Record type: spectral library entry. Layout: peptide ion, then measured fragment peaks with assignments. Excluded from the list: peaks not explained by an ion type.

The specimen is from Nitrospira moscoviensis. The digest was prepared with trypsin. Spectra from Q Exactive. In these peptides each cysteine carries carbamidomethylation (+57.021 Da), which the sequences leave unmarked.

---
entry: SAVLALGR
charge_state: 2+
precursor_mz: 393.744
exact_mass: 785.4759
moz: [60.045,72.081,86.097,131.081,159.076,175.119,258.145,345.222,416.259,529.344,628.409]
intensity: [8,100,47,36,33,9,14,15,38,41,10]
ion: ["a1","Imm-V","Imm-L/I","a2","b2","y1","b3","y3","y4","y5","y6"]
Conf.: confident

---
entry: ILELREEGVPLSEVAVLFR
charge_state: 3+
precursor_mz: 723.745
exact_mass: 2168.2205
moz: [175.118,183.148,185.164,199.179,201.123,211.143,213.158,227.175,229.118,316.149,322.185,356.218,435.271,534.339,605.373,704.442,920.518,940.505,1011.576,1033.610,1039.565,1130.642]
intensity: [50,52,100,21,24,37,30,17,9,11,10,17,16,19,45,28,71,41,48,12,68,20]
ion: ["y1","internal PL-CO","internal VL-CO","a2","internal LS","internal PL","internal VL","b2","internal EV","internal SEV","y2","b3","y3","y4","y5","y6","y8","b8","a9","y9","b9","y10"]
Conf.: confident

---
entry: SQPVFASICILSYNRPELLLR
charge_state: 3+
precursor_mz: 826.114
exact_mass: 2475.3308
moz: [175.118,197.127,198.086,199.070,216.097,219.112,227.101,227.175,306.143,313.150,340.188,344.193,415.231,502.264,514.368,630.855,740.462,743.937,823.953,880.492,924.009,959.530,993.583,1033.062,1082.598,1131.120,1131.622,1243.667,1356.747]
intensity: [28,40,5,11,40,4,7,4,4,5,6,17,9,3,12,5,7,6,24,9,28,33,4,71,22,65,100,7,5]
ion: ["y1","internal PV","b2-H2O","b2-NH3","b2","internal FA","internal PE","internal IL","internal FAS","b3","internal PEL","internal PVF","internal PVFA","internal PVFAS","y4","y10++","y6","y12++","y13++","y14++","y15++","y16++","y8-NH3","y17++","y18++","y19++","y19++ M+1","y10-NH3","y11-NH3"]
Conf.: confident